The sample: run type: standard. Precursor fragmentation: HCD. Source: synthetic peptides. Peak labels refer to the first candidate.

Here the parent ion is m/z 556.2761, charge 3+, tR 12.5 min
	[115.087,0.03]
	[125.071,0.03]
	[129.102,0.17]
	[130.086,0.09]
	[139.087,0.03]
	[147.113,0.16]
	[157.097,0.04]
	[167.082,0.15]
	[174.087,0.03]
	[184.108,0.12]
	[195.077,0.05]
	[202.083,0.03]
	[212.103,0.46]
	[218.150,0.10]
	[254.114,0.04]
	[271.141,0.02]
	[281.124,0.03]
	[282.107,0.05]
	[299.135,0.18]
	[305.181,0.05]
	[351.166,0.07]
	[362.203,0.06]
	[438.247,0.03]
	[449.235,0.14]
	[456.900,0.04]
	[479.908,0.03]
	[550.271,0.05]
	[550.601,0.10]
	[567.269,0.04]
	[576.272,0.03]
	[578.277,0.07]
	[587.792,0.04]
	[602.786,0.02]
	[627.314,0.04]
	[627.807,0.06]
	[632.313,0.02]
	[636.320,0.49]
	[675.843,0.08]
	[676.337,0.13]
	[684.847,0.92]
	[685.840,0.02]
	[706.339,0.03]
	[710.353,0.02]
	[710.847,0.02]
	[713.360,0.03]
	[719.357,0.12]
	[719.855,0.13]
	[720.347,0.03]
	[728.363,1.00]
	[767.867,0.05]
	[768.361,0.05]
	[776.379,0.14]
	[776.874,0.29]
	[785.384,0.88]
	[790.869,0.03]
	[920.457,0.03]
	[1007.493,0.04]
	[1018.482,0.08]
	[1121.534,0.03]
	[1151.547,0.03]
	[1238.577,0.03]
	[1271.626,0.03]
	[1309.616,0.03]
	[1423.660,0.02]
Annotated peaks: 147.11 -> y_1 | 218.15 -> y_2 | 305.18 -> y_3 | 362.20 -> y_4 | 449.24 -> y_5 | 578.28 -> y_6 | 706.34 -> y_7 | 1018.48 -> y_10 | 587.79 -> y_11^2 | 1271.63 -> y_12 | 636.32 -> y_12^2 | 684.85 -> y_13^2 | 456.90 -> y_13^3 | 728.36 -> y_14^2 | 785.38 -> y_15^2 | 212.10 -> b_2 | 299.14 -> b_3 | 129.10 -> y_1-18 | 130.09 -> y_1-17 | 627.31 -> y_12-18^2 | 627.81 -> y_12-17^2 | 675.84 -> y_13-18^2 | 676.34 -> y_13-17^2 | 719.36 -> y_14-18^2 | 719.86 -> y_14-17^2 | 776.38 -> y_15-18^2 | 776.87 -> y_15-17^2 | 195.08 -> b_2-17 | 281.12 -> b_3-18 | 282.11 -> b_3-17 | 632.31 -> b_6-17 | 184.11 -> a_2 | 271.14 -> a_3 | 550.27 -> parent-18^3 | 550.60 -> parent-17^3 | 174.09 -> internal NS-28 | 202.08 -> internal NS | 438.25 -> internal SPPR
Best hit: PNSPPRPNTQESGSAK
Confidence: 99%
PTMs: none; Calculated mass: 1665.8071 Da; Backbone bonds with an ion: 13 of 15